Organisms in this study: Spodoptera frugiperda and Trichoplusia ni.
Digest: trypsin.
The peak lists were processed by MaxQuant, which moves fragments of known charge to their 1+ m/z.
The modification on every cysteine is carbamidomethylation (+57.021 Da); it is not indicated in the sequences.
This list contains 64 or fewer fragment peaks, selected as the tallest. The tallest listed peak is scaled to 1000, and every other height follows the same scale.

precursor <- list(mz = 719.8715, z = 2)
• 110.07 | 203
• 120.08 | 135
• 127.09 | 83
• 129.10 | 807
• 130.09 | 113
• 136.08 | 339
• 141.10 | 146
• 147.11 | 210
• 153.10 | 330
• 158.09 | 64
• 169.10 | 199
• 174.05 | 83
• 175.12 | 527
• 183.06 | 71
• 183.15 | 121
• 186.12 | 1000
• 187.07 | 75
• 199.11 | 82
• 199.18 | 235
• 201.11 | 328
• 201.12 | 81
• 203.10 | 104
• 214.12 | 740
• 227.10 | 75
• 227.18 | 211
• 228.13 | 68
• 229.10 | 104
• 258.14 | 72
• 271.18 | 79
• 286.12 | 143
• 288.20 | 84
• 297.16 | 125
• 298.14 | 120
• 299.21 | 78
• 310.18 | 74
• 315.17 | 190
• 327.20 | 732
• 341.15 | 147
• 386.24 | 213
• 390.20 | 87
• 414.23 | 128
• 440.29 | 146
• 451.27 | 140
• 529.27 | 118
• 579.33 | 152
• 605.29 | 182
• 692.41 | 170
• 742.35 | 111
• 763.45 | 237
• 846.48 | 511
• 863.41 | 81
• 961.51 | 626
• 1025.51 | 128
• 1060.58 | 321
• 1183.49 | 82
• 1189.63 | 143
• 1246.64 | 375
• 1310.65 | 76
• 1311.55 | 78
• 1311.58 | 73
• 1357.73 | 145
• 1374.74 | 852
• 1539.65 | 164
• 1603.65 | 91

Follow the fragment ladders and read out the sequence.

Precursor at m/z 719.8715 and 2+, hence neutral mass 1437.728 Da.

y ions in order from the C-terminus, measured from water plus a proton (19.018):
y1 175.12: +156.10 = R
y2 288.20: +113.08 = L/I
y3 451.27: +163.07 = Y
y4 579.33: +128.06 = Q
y5 692.41: +113.08 = L/I
y6 763.45: +71.04 = A
y8 1025.51: +262.06 = possibly D + M(+15.99) (order not shown)
y? 1310.65: +285.14 = possibly E + R, or V + W (order not shown)
Taking the last y ion from MH+ leaves 128.09 = K

We read the b series from the N-terminus, starting from a proton (1.007):
b2 186.12: +185.11 = possibly G + K (order not shown)
b3 315.17: +129.05 = E
b4 414.23: +99.06 = V

The complement of y 1310.65 lies 57.03 from b 186.12: G

What the steps support is KGEV(262.06 Da)ALQYLR; they leave the rest open. Read L as L or I.

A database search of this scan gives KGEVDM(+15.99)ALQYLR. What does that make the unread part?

DM(+15.99) weighs 262.062, for the gap of 262.06.
The whole peptide comes to 1437.729 Da, against 1437.728 measured.

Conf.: almost certain
Fragment matches: y1+ at 175.12; y2+ at 288.20; y3+ at 451.27; y4+ at 579.33; y5+ at 692.41; y6+ at 763.45; y8+ at 1025.51; y11+ at 1310.65; b2+ at 186.12; b3+ at 315.17; b4+ at 414.23; y1-NH3+ at 158.09; y2-NH3+ at 271.18; y7-CH4SO+ at 846.48; y8-CH4SO+ at 961.51; y9-CH4SO+ at 1060.58; y10-CH4SO+ at 1189.63; y11-CH4SO+ at 1246.64; b2-NH3+ at 169.10; b3-H2O+ at 297.16; b3-NH3+ at 298.14; a4+ at 386.24; Imm-Y at 136.08